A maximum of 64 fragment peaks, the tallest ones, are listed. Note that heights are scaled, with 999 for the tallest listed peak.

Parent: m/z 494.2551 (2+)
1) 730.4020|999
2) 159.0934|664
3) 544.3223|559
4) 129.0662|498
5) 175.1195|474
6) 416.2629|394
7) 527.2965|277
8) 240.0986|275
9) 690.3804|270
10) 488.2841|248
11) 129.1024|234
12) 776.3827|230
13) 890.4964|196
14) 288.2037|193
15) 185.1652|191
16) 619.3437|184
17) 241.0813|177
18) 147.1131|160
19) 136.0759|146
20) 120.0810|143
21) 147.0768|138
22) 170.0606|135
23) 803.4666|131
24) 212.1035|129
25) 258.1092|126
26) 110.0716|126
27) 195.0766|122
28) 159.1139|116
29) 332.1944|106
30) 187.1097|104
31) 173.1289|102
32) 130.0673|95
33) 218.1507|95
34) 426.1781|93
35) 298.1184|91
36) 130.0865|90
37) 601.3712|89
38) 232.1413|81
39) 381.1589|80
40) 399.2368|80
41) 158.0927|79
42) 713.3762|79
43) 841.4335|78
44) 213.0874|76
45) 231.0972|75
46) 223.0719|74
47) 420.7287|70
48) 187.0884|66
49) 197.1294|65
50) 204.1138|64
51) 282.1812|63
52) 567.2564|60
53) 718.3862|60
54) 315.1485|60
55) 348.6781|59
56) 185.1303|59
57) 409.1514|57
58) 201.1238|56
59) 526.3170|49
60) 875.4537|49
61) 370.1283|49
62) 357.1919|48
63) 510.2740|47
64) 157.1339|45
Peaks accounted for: y5 = 730.40, immonium W = 159.09, y4 = 544.32, y1 = 175.12, y3 = 416.26, y4-NH3 = 527.30, b2-H2O = 240.10, y2 = 288.20, b2-NH3 = 241.08, b2 = 258.11, b3-H2O = 426.18, y3-NH3 = 399.24, y1-NH3 = 158.09, y5-NH3 = 713.38, y6-NH3 = 841.43, int(QW) = 315.15, y5-NH3++ = 357.19
Shortlist: {"EQWQQLR": "99%"}
Modified residues: none
Monoisotopic mass: 986.4934 Da
Bonds covered: 5 of 6
Source protein: Eukaryotic translation initiation factor 3 subunit M (101737255, A0A8R1WIC7)
Taxon: Bombyx mori
Residues the ladder does not order: E1-Q2

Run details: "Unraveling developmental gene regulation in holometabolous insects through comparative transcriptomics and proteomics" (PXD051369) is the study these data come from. Source species: Bombyx mori. Digestion was done with trypsin. The measurements used Orbitrap Exploris 480 as the mass spectrometer and HCD for fragmentation.